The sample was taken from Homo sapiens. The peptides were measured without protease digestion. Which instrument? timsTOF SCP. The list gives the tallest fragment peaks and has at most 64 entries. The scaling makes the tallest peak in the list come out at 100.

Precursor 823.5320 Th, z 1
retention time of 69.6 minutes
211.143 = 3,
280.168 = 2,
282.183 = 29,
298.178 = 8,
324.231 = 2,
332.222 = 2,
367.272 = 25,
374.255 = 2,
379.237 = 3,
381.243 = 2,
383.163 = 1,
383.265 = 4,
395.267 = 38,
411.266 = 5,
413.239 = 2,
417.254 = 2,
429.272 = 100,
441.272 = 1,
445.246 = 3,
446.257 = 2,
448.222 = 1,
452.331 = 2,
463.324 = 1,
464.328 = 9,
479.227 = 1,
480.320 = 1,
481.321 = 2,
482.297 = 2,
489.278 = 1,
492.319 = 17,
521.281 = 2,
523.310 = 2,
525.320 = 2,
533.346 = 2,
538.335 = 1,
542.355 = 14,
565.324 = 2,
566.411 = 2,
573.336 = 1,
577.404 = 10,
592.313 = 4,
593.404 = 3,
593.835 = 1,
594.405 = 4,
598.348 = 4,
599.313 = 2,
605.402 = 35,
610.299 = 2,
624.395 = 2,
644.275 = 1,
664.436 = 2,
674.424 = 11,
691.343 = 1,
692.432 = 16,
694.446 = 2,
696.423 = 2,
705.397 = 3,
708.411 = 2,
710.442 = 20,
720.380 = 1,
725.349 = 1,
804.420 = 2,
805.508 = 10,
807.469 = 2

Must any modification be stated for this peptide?
The answer is no.

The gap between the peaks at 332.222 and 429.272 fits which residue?
The interval measures 97.050 and matches proline (P), residue mass 97.053.

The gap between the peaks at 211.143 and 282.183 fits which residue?
The residue matching the gap of 71.040 is alanine (A), residue mass 71.037.

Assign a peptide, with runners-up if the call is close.
LPALPISI
ID confidence: 98%

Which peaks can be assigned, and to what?
332.222 (y3) | 429.272 (y4) | 542.355 (y5) | 710.442 (y7) | 211.143 (b2) | 282.183 (b3) | 395.267 (b4) | 492.319 (b5) | 605.402 (b6) | 692.432 (b7) | 411.266 (y4-H2O) | 674.424 (b7-H2O) | 367.272 (a4) | 464.328 (a5) | 577.404 (a6) | 664.436 (a7) | 805.508 (prec-H2O) | 280.168 (int PIS-H2O) | 298.178 (int PIS) | 324.231 (int LPI) | 379.237 (int PALP)

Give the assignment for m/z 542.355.
m/z 542.355 is identified as y5, representing the last 5 residues (LPISI), charge 1+.

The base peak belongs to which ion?
Ion: y4. m/z: 429.272. Corresponds to the last 4 residues (PISI), charge 1+.

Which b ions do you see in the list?
b2, b3, b4, b5, b6 and b7.

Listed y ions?
y3, y4, y5 and y7.